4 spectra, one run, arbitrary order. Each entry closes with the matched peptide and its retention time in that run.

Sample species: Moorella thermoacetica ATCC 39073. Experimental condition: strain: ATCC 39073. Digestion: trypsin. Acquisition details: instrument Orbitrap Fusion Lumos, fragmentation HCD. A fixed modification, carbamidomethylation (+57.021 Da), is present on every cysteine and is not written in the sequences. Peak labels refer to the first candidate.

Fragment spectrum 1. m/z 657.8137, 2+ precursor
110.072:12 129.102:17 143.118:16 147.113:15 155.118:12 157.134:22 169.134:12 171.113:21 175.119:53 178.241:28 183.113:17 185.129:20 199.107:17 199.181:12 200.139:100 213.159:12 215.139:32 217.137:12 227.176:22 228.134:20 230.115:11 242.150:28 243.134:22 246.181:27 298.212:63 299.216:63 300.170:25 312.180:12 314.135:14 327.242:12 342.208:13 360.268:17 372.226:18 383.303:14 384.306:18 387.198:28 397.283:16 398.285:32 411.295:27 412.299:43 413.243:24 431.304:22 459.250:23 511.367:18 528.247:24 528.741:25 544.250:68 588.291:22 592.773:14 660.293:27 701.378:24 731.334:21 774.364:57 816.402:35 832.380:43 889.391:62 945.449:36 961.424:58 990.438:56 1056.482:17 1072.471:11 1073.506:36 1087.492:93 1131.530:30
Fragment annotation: 175.119 -> y1, 774.364 -> y6, 889.391 -> y7, 990.438 -> y8, 1087.492 -> y9, 544.250 -> y9++, 228.134 -> b2, 200.139 -> a2, 314.135 -> int. PTN(deam)
Putative peptide: NLPTN(deam)GQNNWR
Chance of being right: 99%
tR = 37.6 min

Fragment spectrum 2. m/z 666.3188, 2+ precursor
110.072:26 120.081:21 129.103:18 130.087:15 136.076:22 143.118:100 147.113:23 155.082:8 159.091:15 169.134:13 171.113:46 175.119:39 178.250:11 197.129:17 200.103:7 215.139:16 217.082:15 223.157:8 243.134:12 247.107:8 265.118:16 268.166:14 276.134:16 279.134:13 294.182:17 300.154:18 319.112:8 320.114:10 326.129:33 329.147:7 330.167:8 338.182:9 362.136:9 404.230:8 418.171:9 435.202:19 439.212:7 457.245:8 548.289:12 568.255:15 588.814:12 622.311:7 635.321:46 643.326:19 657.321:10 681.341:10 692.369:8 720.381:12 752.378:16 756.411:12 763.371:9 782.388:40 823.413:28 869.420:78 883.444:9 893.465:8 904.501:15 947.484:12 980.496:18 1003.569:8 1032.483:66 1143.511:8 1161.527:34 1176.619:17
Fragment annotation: 175.119 -> y1, 435.202 -> y3, 548.289 -> y4, 635.321 -> y5, 782.388 -> y6, 869.420 -> y7, 1032.483 -> y8, 1161.527 -> y9, 171.113 -> b2, 300.154 -> b3, 1143.511 -> y9-H2O, 143.118 -> a2, 657.321 -> precursor-H2O++, 215.139 -> int. IE-CO, 243.134 -> int. IE, 120.081 -> imm(F), 136.076 -> imm(Y)
Putative peptide: GIEYSFSIMER
Chance of being right: 99%
tR = 82.5 min

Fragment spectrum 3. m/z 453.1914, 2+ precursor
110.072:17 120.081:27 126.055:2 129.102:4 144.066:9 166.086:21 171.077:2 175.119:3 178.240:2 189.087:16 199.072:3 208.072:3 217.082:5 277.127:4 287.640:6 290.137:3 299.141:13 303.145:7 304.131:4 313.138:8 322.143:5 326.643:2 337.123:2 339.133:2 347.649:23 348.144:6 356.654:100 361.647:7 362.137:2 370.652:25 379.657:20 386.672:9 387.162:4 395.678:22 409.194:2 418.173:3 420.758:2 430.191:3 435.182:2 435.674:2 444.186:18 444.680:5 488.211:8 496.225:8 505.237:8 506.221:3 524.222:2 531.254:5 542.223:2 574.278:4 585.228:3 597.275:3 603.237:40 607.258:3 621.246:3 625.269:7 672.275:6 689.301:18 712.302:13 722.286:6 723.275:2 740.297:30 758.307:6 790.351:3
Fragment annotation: 166.086 -> y1, 303.145 -> y2, 418.173 -> y3, 574.278 -> y4, 287.640 -> y4++, 689.301 -> y5, 790.351 -> y6, 395.678 -> y6++, 217.082 -> b2, 488.211 -> b4, 603.237 -> b5, 740.297 -> b6, 370.652 -> b6++, 672.275 -> y5-NH3, 386.672 -> y6-H2O++, 387.162 -> y6-NH3++, 199.072 -> b2-H2O, 585.228 -> b5-H2O, 722.286 -> b6-H2O, 723.275 -> b6-NH3, 361.647 -> b6-H2O++, 362.137 -> b6-NH3++, 189.087 -> a2, 712.302 -> a6, 444.186 -> precursor-H2O++, 444.680 -> precursor-NH3++, 409.194 -> int. RDH, 524.222 -> int. DRDH, 110.072 -> imm(H), 120.081 -> imm(F)
Putative peptide: DTDRDHF
Chance of being right: 99%
tR = 14.8 min

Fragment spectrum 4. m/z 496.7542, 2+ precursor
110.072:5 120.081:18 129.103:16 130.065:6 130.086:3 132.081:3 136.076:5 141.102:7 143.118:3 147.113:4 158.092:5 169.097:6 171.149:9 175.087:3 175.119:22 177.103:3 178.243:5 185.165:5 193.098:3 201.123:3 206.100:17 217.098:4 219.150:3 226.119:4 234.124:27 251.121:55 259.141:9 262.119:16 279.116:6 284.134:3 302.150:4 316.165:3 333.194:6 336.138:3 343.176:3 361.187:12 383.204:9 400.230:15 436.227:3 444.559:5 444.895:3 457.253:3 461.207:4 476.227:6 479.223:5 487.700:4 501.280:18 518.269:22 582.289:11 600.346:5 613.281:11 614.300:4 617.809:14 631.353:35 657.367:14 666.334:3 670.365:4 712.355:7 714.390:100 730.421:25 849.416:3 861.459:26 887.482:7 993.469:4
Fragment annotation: 175.119 -> y1, 400.230 -> y4, 501.280 -> y5, 600.346 -> y6, 657.367 -> y7, 714.390 -> y8, 861.459 -> y9, 279.116 -> b2, 336.138 -> b3, 158.092 -> y1-NH3, 383.204 -> y4-NH3, 251.121 -> a2, 201.123 -> int. VT, 226.119 -> int. PGA, 262.119 -> int. FGG, 361.187 -> int. FGGV, 120.081 -> imm(F)
Putative peptide: MFGGVTPGAR
Chance of being right: 99%
tR = 37.1 min